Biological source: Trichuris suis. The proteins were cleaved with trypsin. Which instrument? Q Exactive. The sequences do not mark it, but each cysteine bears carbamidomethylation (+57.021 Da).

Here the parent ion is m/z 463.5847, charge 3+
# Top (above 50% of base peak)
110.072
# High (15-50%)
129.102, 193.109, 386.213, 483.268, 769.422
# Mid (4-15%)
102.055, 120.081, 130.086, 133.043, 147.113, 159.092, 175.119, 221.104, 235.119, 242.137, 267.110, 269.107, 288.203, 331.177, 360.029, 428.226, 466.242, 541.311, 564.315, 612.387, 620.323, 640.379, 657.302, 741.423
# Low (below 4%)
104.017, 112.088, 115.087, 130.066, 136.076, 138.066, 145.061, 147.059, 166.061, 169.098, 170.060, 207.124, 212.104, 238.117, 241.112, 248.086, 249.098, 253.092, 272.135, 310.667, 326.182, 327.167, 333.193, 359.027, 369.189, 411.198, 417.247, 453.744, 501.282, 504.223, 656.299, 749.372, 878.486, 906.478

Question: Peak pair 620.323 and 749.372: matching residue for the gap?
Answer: For a gap of 129.049, the match is glutamate (E), with residue mass 129.043.

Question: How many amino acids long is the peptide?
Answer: It contains 12 residues.

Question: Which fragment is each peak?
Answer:
m/z 175.119: y1+
m/z 386.213: y3+
m/z 483.268: y4+
m/z 242.137: y4++
m/z 620.323: y5+
m/z 310.667: y5++
m/z 749.372: y6+
m/z 428.226: b4+
m/z 541.311: b5+
m/z 640.379: b6+
m/z 769.422: b7+
m/z 906.478: b8+
m/z 453.744: b8++
m/z 272.135: y2-NH3+
m/z 369.189: y3-NH3+
m/z 466.242: y4-NH3+
m/z 411.198: b4-NH3+
m/z 612.387: a6+
m/z 741.423: a7+
m/z 878.486: a8+
m/z 207.124: int. HP-CO
m/z 212.104: int. PN
m/z 235.119: int. HP
m/z 249.098: int. EH-H2O
m/z 267.110: int. EH
m/z 102.055: imm(E)
m/z 110.072: imm(H)
m/z 112.088: imm(R-NH3)

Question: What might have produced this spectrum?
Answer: GRDVIVEHPPNR
Assignment confidence: very high, 99%

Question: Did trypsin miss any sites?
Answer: 1 left uncut: after R2.

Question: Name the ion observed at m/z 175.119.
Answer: Peak m/z 175.119 -> y1+: the last residue (R), charge 1+.

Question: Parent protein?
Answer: Aminomethyltransferase (M513_08250, A0A085N755), residues 159 to 170.

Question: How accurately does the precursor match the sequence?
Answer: m/z (calc) = 463.5846; error = +0.2 ppm.